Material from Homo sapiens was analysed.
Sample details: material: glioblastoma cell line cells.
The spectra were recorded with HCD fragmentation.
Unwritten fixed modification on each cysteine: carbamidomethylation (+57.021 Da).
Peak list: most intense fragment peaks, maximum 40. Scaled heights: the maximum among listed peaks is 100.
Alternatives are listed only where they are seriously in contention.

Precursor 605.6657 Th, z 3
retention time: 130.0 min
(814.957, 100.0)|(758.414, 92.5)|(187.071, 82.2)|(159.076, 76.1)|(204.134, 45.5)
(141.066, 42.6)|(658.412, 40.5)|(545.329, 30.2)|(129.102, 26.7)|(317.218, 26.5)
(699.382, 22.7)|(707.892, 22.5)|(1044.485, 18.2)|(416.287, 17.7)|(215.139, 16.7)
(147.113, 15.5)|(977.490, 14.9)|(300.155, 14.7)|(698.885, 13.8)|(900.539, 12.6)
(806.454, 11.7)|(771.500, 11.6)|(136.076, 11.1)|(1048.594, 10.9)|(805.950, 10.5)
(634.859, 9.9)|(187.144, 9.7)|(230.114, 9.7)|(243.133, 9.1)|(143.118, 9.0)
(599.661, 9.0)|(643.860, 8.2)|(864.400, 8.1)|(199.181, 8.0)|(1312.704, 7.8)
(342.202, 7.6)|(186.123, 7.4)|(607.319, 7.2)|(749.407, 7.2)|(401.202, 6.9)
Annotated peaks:
  147.113 y1
  204.134 y2
  317.218 y3
  416.287 y4
  545.329 y5
  658.412 y6
  771.500 y7
  900.539 y8
  643.860 y11++
  707.892 y12++
  758.414 y13++
  814.957 y14++
  187.071 b2
  300.155 b3
  401.202 b4
  1044.485 b9
  129.102 y1-H2O
  186.123 y2-H2O
  634.859 y11-H2O++
  698.885 y12-H2O++
  699.382 y12-NH3++
  749.407 y13-H2O++
  805.950 y14-H2O++
  159.076 a2
  599.661 precursor-H2O+++
  187.144 internal LT-CO
  215.139 internal LT
  230.114 internal TQ
  243.133 internal EL
  342.202 internal LEV
  806.454 y14-H2O++ 13C
Shortlist:
  GELTQEEKELLEVIGK (99%)
PTMs: none
Bond coverage: 12 of 15
Protein match: Ankyrin repeat and MYND domain-containing protein 2 (ANKMY2, Q8IV38)
Residues: 7-22
Taxon: Homo sapiens
Residues the ladder does not order: G1-E2, E6-K8